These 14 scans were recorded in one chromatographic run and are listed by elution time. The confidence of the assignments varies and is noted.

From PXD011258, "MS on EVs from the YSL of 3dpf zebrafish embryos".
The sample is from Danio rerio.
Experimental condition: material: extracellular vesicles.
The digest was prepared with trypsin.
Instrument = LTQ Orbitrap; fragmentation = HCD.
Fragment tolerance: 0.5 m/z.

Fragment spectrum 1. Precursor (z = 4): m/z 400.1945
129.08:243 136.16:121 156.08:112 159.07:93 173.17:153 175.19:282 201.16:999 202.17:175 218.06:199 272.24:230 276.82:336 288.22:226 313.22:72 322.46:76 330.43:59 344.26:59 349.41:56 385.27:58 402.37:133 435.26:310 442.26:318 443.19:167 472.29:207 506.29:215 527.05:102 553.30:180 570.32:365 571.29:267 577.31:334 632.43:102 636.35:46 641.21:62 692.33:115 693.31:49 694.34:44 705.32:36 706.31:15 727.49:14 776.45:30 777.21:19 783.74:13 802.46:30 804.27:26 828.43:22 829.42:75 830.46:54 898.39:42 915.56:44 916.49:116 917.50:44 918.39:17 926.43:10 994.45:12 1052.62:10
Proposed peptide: GC(+57.02)VEVHSHN(+0.98)AAFIR
Confidence: firm
Alternative assignments: none
Backbone bonds with an ion: 10 of 13
Residues the ladder does not order: G1-C2, E4-H6
What each peak is: {"b3++": 159.07, "y1": 175.19, "b2": 218.06, "y2": 288.22, "b7++": 385.27, "y3": 435.26, "y4": 506.29, "y5": 577.31, "y11-H2O++": 632.43, "y11++": 641.21, "y6": 692.33, "y6 isotope": 693.31, "y7": 829.42, "y8-H2O": 898.39, "y8": 916.49, "y8 isotope": 917.50}

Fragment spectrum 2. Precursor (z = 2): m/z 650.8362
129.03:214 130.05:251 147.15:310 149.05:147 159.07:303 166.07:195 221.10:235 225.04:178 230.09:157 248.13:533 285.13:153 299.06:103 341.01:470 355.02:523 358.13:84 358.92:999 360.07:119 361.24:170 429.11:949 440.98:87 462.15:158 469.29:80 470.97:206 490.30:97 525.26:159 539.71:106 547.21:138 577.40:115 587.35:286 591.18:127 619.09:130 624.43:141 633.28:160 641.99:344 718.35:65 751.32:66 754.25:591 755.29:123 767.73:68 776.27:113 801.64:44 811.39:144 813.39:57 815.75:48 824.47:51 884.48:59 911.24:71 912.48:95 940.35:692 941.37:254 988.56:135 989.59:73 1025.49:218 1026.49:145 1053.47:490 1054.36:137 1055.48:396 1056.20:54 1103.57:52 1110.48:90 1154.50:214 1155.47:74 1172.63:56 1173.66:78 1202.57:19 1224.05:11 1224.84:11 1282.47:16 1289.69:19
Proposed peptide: (+42.01)-RNPDTQWITK
Confidence: fair
Alternative assignments: none
What each peak is: {"y1-H2O": 129.03, "y1-NH3": 130.05, "y1": 147.15, "Imm-W": 159.07, "y2-H2O": 230.09, "y2": 248.13, "a2": 285.13, "y3": 361.24, "b4": 525.26, "y4": 547.21, "p-H2O++": 641.99, "b6": 754.25, "b6 isotope": 755.29, "y6": 776.27, "b7": 940.35, "b7 isotope": 941.37, "y8": 988.56, "y8 isotope": 989.59, "a8": 1025.49, "b8": 1053.47, "b8 isotope": 1054.36, "b9": 1154.50, "b9 isotope": 1155.47}

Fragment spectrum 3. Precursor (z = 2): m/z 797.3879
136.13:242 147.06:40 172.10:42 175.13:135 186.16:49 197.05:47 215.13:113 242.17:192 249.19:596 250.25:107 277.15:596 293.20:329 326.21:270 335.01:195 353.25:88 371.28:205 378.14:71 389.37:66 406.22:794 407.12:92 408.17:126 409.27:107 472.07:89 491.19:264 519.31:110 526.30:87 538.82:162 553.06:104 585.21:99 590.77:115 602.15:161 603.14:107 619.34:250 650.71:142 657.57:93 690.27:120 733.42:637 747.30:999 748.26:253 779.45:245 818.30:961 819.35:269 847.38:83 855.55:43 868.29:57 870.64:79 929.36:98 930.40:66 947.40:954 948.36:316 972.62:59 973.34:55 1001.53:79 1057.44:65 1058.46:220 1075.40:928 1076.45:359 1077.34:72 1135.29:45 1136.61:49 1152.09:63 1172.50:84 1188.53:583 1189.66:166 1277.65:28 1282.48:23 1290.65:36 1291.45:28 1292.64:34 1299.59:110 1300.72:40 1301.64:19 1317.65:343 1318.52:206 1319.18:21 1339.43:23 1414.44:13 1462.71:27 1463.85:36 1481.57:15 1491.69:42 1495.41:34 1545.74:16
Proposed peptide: IYELQEAGAQGVC(+57.02)R
Confidence: firm
Alternative assignments: none
Backbone bonds with an ion: 10 of 13
Residues the ladder does not order: I1-Y2, A9-Q10, G11-V12
What each peak is: {"Imm-Y": 136.13, "y1": 175.13, "a2": 249.19, "b2": 277.15, "y2": 335.01, "a3": 378.14, "b3": 406.22, "b3 isotope": 407.12, "y4": 491.19, "b4": 519.31, "y5-NH3": 602.15, "y5 or a5": 619.34, "y6": 690.27, "y7": 747.30, "y8": 818.30, "y8 isotope": 819.35, "b7": 847.38, "y9-H2O": 929.36, "y9": 947.40, "y9 isotope": 948.36, "y10-H2O": 1057.44, "y10-NH3": 1058.46, "y10": 1075.40, "y10 isotope": 1076.45, "y11": 1188.53, "y11 isotope": 1189.66, "y12-H2O": 1299.59, "y12-H2O isotope": 1300.72, "y12": 1317.65, "y12 isotope": 1318.52, "y13-H2O": 1462.71}

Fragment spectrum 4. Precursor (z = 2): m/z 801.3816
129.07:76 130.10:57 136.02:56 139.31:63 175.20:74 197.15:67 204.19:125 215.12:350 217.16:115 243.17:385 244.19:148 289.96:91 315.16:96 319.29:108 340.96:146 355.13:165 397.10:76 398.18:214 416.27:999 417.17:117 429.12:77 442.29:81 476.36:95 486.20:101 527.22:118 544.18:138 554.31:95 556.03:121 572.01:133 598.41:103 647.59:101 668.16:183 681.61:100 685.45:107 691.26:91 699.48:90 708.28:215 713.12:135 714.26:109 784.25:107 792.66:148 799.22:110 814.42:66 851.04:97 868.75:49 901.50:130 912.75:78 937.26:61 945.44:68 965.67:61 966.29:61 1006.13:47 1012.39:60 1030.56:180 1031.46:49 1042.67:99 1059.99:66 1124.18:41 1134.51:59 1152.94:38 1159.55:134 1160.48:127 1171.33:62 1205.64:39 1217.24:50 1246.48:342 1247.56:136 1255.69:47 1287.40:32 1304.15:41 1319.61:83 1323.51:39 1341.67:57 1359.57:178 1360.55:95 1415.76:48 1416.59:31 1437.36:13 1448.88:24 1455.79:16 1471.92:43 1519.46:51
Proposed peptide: ELLSEEDEIQPN(+0.98)GK
Confidence: firm
Alternative assignments: none
Backbone bonds with an ion: 10 of 13
Residues the ladder does not order: E1-L2, D7-E8, G13-K14
What each peak is: {"y1-H2O": 129.07, "y2": 204.19, "a2": 215.12, "b2": 243.17, "y3": 319.29, "y4-H2O": 398.18, "y4": 416.27, "y4 isotope": 417.17, "y8-H2O++": 442.29, "y5-NH3": 527.22, "y5": 544.18, "b5-H2O": 554.31, "p-H2O++": 792.66, "y8": 901.50, "b8": 945.44, "y9": 1030.56, "y9 isotope": 1031.46, "y10": 1159.55, "y11": 1246.48, "y11 isotope": 1247.56, "a11": 1255.69, "y12-H2O": 1341.67, "y12": 1359.57, "y12 isotope": 1360.55}

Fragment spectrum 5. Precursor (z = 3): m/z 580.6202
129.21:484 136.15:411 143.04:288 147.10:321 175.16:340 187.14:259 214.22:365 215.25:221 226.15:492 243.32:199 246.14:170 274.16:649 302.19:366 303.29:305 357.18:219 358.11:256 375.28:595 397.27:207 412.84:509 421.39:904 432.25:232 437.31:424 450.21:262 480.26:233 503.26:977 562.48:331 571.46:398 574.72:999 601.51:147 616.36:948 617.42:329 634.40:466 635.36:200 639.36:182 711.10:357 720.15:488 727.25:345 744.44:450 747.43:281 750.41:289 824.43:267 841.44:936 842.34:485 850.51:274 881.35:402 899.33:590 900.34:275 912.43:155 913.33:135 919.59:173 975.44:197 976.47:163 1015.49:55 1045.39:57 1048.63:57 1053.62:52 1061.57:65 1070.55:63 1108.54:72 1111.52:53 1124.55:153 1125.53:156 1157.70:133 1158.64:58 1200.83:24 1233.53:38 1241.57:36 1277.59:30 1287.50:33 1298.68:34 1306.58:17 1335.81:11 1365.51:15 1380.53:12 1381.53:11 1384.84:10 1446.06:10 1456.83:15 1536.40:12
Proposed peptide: N(+0.98)WGSHSQTPQIQSIR
Confidence: good
Alternative assignments: none
Backbone bonds with an ion: 11 of 14
Residues the ladder does not order: N1-W2, G3-S4, Q7-T8
What each peak is: {"y1": 175.16, "a2": 274.16, "b2": 302.19, "y3-H2O": 357.18, "y3-NH3": 358.11, "y3": 375.28, "y7++": 421.39, "y11+++": 432.25, "b8++": 450.21, "y13+++": 480.26, "y4": 503.26, "p-H2O+++": 574.72, "y5": 616.36, "y5 isotope": 617.42, "y13++": 720.15, "b13++": 727.25, "y6": 744.44, "y7-NH3": 824.43, "y7": 841.44, "y7 isotope": 842.34, "b8-H2O": 881.35, "b8": 899.33, "b8 isotope": 900.34, "y9-NH3": 1053.62, "y9": 1070.55, "b10": 1124.55, "y10": 1157.70, "y10 isotope": 1158.64, "y11-NH3": 1277.59}

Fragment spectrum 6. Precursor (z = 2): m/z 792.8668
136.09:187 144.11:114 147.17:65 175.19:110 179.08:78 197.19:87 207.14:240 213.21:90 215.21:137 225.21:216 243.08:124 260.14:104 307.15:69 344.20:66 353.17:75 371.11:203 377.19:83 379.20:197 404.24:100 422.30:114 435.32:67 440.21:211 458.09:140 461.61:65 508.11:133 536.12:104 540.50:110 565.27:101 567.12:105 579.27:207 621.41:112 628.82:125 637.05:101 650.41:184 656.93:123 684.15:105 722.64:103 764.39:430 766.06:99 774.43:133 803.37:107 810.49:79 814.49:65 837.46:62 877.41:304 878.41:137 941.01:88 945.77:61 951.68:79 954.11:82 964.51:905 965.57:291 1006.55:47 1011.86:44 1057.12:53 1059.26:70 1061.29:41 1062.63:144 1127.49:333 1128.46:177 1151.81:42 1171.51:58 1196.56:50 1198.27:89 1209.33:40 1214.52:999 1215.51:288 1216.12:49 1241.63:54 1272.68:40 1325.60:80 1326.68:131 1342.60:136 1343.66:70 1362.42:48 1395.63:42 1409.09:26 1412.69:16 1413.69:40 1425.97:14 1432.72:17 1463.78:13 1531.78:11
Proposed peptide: (+42.01)-EAQSYSLNAAEGFR
Confidence: good
Alternative assignments: none
Backbone bonds with an ion: 12 of 13
Residues the ladder does not order: G12-F13
What each peak is: {"Imm-Y": 136.09, "a1": 144.11, "y1": 175.19, "a2": 215.21, "b2": 243.08, "b3-H2O": 353.17, "b3": 371.11, "y3": 379.20, "b4-H2O": 440.21, "b4": 458.09, "y4": 508.11, "y5": 579.27, "y6": 650.41, "y7": 764.39, "b7-H2O": 803.37, "y8": 877.41, "y8 isotope": 878.41, "y9": 964.51, "y9 isotope": 965.57, "b9": 1006.55, "y10": 1127.49, "y10 isotope": 1128.46, "y11-H2O": 1196.56, "y11": 1214.52, "y11 isotope": 1215.51, "y12-NH3": 1325.60, "y12": 1342.60, "y12 isotope": 1343.66, "y13-H2O": 1395.63, "y13": 1413.69}

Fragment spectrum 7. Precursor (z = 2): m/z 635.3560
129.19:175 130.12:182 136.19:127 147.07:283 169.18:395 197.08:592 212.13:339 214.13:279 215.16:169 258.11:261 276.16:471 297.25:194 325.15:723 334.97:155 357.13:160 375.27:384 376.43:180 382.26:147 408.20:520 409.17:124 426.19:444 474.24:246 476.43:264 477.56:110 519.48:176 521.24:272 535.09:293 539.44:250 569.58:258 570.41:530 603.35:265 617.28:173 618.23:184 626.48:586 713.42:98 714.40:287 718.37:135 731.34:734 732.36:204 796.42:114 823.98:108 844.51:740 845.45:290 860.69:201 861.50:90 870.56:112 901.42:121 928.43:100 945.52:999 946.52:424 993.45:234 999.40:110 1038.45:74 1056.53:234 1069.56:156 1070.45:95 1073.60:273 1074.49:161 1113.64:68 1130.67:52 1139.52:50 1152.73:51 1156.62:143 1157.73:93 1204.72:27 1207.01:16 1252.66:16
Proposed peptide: (+26.02)-LGQTLQEVVEK
Confidence: good
Alternative assignments: none
Backbone bonds with an ion: 10 of 10
Residues the ladder does not order: none
What each peak is: {"y1-H2O": 129.19, "y1-NH3": 130.12, "y1": 147.07, "a2": 169.18, "b2": 197.08, "y2-H2O": 258.11, "y2": 276.16, "a3": 297.25, "b3": 325.15, "y3": 375.27, "b4-H2O": 408.20, "b4": 426.19, "y4": 474.24, "b5-H2O": 521.24, "b5": 539.44, "y5": 603.35, "p-H2O++": 626.48, "y6-H2O": 713.42, "y6-NH3": 714.40, "y6": 731.34, "y6 isotope": 732.36, "b7": 796.42, "y7": 844.51, "y7 isotope": 845.45, "y8": 945.52, "y8 isotope": 946.52, "y9-NH3": 1056.53, "y9": 1073.60, "y9 isotope": 1074.49, "y10-NH3": 1113.64, "y10": 1130.67}

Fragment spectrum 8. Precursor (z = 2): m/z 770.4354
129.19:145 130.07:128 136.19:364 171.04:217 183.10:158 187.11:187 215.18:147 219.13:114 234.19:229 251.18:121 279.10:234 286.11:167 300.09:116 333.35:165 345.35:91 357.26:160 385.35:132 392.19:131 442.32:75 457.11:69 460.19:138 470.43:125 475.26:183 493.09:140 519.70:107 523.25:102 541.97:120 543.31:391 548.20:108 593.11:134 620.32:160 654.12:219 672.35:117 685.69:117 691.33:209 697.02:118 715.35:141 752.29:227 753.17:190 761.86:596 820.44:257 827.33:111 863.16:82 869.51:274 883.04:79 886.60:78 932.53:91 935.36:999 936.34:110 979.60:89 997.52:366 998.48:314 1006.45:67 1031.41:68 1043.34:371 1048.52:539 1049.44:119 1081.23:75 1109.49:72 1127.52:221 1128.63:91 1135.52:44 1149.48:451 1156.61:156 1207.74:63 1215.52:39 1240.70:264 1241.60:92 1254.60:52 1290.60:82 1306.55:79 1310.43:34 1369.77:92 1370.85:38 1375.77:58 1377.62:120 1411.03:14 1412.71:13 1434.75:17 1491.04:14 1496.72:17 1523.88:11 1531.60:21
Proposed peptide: (+42.01)-KELEEVVQPIVSK
Confidence: good
Alternative assignments: none
Backbone bonds with an ion: 6 of 12
Residues the ladder does not order: E4-Q8, P9-I10, S12-K13
What each peak is: {"y1-H2O": 129.19, "b1": 171.04, "y2": 234.19, "b2": 300.09, "y3": 333.35, "a3": 385.35, "y5": 543.31, "b5-NH3 or b11++": 654.12, "y12++": 685.69, "b6-H2O": 752.29, "y8 or b7": 869.51, "b8-H2O": 979.60, "b8": 997.52, "y10-H2O": 1109.49, "y10": 1127.52, "y10 isotope": 1128.63, "b10": 1207.74, "y11": 1240.70, "y11 isotope": 1241.60, "b11": 1306.55, "y12": 1369.77, "y12 isotope": 1370.85, "b12-H2O": 1375.77}

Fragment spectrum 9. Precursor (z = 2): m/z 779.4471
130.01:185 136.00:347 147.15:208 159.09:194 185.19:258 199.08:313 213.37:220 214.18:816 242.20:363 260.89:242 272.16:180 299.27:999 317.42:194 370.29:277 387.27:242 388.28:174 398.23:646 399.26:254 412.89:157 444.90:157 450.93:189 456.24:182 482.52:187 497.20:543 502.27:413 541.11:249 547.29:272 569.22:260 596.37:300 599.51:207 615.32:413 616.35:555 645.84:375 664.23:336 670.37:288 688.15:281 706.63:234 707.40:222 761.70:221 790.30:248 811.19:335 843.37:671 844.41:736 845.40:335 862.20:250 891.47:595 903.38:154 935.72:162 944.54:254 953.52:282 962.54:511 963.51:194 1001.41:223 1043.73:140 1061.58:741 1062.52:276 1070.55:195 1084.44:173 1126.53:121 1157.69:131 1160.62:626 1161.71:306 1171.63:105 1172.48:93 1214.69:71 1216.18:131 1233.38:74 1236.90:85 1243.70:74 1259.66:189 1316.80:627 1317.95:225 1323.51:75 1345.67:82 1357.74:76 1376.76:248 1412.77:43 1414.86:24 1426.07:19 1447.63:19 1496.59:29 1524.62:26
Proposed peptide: (+57.02)-AIGVVVATGVSTEIGK
Confidence: fair
Alternative assignments: none
What each peak is: {"y1-NH3": 130.01, "y1": 147.15, "a2": 214.18, "b2": 242.20, "b3 or y3-H2O": 299.27, "a4": 370.29, "b4": 398.23, "b5": 497.20, "y5": 547.29, "b6": 596.37, "y6-H2O": 616.35, "y8": 790.30, "y9": 891.47, "y10-H2O": 944.54, "y10": 962.54, "y10 isotope": 963.51, "y11": 1061.58, "y11 isotope": 1062.52, "y12": 1160.62, "y12 isotope": 1161.71, "y13": 1259.66, "y14": 1316.80, "y14 isotope": 1317.95, "y15-NH3": 1412.77}

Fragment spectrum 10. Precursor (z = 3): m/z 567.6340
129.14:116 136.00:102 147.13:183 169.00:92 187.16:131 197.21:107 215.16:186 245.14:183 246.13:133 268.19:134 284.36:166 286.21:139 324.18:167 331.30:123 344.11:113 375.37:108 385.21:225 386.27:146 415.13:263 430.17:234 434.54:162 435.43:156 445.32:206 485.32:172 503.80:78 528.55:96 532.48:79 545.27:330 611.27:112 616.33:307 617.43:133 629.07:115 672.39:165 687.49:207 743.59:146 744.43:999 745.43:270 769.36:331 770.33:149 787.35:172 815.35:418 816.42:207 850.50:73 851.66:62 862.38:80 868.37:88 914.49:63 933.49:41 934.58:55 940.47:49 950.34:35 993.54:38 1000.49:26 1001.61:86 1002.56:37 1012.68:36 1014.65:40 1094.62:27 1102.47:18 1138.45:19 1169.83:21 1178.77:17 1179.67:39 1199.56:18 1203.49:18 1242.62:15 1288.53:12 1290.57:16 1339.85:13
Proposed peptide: ITAPDMASVAGAAN(+0.98)VAIK
Confidence: firm
Alternative assignments: none
Backbone bonds with an ion: 12 of 17
Residues the ladder does not order: I1-T2, P4-A7, A16-I17
What each peak is: {"y1-H2O": 129.14, "y1": 147.13, "a2": 187.16, "b2-H2O": 197.21, "b2": 215.16, "b3-H2O": 268.19, "b3": 286.21, "y3": 331.30, "y7++": 344.11, "y4": 430.17, "y5": 545.27, "b6-H2O": 611.27, "y6": 616.33, "y6 isotope": 617.43, "y7": 687.49, "y8": 744.43, "y8 isotope": 745.43, "b8-H2O or b17-H2O++": 769.36, "b8": 787.35, "y9": 815.35, "y9 isotope": 816.42, "b9-H2O": 868.37, "y10": 914.49, "y11": 1001.61, "y11 isotope": 1002.56, "b11": 1014.65}

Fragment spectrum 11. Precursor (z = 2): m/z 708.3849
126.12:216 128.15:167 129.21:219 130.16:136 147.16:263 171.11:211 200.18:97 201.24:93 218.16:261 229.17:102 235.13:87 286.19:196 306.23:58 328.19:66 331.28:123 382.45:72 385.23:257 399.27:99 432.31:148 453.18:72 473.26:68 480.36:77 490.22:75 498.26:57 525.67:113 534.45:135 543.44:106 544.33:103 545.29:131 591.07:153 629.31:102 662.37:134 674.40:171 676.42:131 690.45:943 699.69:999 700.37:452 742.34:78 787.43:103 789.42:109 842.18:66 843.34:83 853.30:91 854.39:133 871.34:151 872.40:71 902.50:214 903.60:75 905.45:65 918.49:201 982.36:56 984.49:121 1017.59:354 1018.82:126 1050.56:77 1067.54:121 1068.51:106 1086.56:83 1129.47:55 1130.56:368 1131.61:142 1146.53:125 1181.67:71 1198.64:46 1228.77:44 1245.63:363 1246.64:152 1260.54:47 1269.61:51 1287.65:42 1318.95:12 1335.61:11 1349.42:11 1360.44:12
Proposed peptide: (+42.01)-KDIDDLELTLAK
Confidence: fair
Alternative assignments: none
What each peak is: {"y1": 147.16, "b1": 171.11, "y2-H2O": 200.18, "y2": 218.16, "b2": 286.19, "y3": 331.28, "b3": 399.27, "y4": 432.31, "b9++": 543.44, "y5": 545.29, "b5": 629.31, "y6": 674.40, "p-H2O++": 699.69, "b6": 742.34, "y7": 787.43, "b7-H2O": 853.30, "b7-NH3": 854.39, "b7": 871.34, "b7 isotope": 872.40, "y8": 902.50, "y8 isotope": 903.60, "b8": 984.49, "y9": 1017.59, "b9-H2O": 1067.54, "y10": 1130.56, "y10 isotope": 1131.61, "b10-NH3": 1181.67, "b10": 1198.64, "y11-NH3": 1228.77, "y11": 1245.63, "y11 isotope": 1246.64, "b11": 1269.61}

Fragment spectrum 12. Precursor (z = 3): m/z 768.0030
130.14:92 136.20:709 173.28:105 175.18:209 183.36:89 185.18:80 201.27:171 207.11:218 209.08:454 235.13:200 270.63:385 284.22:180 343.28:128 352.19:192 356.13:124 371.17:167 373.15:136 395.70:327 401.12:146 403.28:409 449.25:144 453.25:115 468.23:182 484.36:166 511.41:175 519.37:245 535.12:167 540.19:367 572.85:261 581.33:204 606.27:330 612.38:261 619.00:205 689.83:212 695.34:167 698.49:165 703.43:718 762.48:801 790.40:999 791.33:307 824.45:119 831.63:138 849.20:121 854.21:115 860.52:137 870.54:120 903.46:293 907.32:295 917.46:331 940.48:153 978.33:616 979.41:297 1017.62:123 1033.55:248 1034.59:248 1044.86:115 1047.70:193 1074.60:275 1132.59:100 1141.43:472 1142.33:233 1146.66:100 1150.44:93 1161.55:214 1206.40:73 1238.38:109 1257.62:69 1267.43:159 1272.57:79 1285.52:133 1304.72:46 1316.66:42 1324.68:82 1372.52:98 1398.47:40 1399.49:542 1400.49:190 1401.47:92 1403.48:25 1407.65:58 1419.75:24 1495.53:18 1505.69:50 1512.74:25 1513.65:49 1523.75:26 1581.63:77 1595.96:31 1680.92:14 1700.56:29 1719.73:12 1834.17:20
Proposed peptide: GEYPHWDAYSGNLSYHVER plus a sodium ion in place of a proton (+21.982 Da), site not determined
Confidence: good
Alternative assignments: none
What each peak is: {"Imm-Y": 136.20, "y1": 175.18, "b2": 209.08, "y4++": 270.63, "y5++": 352.19, "y6++": 395.70, "y3": 403.28, "y4": 540.19, "y10++": 581.33, "b5": 606.27, "y12++": 698.49, "y5": 703.43, "y6": 790.40, "y6 isotope": 791.33, "y14++": 849.20, "y7": 903.46, "b7": 907.32, "y15++": 917.46, "b8": 978.33, "b8 isotope": 979.41, "y8": 1017.62, "y17++": 1047.70, "y9": 1074.60, "b9": 1141.43, "b9 isotope": 1142.33, "y10": 1161.55, "b11": 1285.52, "y11": 1324.68, "b12": 1399.49, "b12 isotope": 1400.49, "b13-NH3": 1495.53, "b13": 1512.74, "b14-H2O": 1581.63}

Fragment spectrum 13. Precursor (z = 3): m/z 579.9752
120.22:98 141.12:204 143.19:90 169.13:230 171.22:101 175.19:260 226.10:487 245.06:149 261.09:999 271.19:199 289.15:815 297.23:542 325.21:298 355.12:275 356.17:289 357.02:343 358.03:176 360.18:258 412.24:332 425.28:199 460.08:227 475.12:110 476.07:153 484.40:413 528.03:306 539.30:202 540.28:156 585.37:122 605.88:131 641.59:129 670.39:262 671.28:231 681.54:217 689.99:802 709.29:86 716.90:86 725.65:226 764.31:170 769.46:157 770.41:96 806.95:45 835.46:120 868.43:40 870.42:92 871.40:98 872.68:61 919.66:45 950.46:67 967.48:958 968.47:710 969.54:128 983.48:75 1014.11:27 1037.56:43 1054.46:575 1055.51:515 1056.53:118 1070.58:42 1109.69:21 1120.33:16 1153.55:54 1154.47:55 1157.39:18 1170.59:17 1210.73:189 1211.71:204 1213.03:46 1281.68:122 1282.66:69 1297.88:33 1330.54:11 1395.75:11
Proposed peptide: (+42.01)-VFAPAGVSPTVMNLHR
Confidence: fair
Alternative assignments: none
What each peak is: {"Imm-F": 120.22, "y1": 175.19, "a2": 261.09, "b2-H2O": 271.19, "b2": 289.15, "b3": 360.18, "y3": 425.28, "y8++": 484.40, "y9++": 528.03, "y4": 539.30, "b6": 585.37, "y11++": 605.88, "y12++": 641.59, "y5": 670.39, "y13++": 689.99, "y14++": 725.65, "y6": 769.46, "y6 isotope": 770.41, "b9": 868.43, "y7": 870.42, "y8-NH3": 950.46, "y8": 967.48, "y8 isotope": 968.47, "y9-NH3": 1037.56, "y9": 1054.46, "y10": 1153.55, "y11": 1210.73, "y12": 1281.68, "y12 isotope": 1282.66}

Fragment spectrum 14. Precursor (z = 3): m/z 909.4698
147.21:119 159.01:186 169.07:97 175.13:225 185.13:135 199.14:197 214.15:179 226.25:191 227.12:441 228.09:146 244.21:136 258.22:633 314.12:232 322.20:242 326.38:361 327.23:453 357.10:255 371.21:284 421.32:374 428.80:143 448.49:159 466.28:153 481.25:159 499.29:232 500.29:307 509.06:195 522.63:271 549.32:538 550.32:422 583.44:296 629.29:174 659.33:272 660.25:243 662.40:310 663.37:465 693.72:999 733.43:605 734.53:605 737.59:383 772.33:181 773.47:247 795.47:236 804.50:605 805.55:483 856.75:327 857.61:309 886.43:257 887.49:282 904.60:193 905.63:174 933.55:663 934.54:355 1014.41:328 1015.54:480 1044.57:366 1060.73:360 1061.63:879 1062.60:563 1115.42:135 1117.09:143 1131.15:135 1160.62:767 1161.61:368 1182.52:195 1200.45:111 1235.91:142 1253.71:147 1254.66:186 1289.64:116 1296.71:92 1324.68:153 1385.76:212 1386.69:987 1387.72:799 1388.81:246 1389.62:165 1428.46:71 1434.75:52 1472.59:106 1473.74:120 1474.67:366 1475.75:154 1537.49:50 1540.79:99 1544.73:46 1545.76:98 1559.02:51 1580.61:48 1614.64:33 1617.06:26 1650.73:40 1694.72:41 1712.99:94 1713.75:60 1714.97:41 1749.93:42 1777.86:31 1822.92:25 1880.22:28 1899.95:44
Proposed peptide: SAVIQC(+57.02)INQPAASPEVQQ(+0.98)AAIQVFR
Confidence: tentative
Alternative assignments: SAVIQC(+57.02)INQPAASPEVQQAAIQ(+0.98)VFR [tentative]
What each peak is under the best match: {"b2": 159.01, "y1": 175.13, "b3": 258.22, "y2": 322.20, "b4": 371.21, "y3": 421.32, "b5-H2O": 481.25, "b5": 499.29, "y4": 549.32, "b6": 659.33, "y5": 662.40, "y12++": 693.72, "y6": 733.43, "y13++": 737.59, "b7": 772.33, "y7": 804.50, "y16++": 856.75, "b8": 886.43, "y8": 933.55, "y8 isotope": 934.54, "b9": 1014.41, "y9-NH3": 1044.57, "y9": 1061.63, "y9 isotope": 1062.60, "y10": 1160.62, "y10 isotope": 1161.61, "b11": 1182.52, "b12": 1253.71, "y11": 1289.64, "y12": 1386.69, "y12 isotope": 1387.72, "y13": 1473.74, "y14": 1544.73, "y16": 1712.99, "y17-H2O": 1822.92}